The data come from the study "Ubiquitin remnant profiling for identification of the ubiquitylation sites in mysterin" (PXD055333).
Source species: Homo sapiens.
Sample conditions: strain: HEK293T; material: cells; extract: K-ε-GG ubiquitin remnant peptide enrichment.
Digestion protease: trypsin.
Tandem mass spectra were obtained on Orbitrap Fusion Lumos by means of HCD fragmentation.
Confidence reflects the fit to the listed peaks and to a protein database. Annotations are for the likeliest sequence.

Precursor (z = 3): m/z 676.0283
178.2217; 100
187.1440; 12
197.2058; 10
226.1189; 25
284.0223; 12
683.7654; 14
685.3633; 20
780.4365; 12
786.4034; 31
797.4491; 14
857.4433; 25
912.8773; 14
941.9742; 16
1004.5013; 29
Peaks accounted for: 786.4034 y7, 1004.5013 y9, 857.4433 y8, 685.3633 y6, 797.4491 b6, 780.4365 b6-NH3
Candidates, best first:
#1 QAIK[GG]ELPQFATGENLPR: 90%
Precursor error: -0.6 ppm
Backbone bonds with an ion: 5 of 16
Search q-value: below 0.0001
From protein: Apoptosis inhibitor 5 (API5, Q9BZZ5)
Protein positions: 81-97
Taxon: Homo sapiens
Order taken from the database: Q1-L6, P7-Q8, G12-R17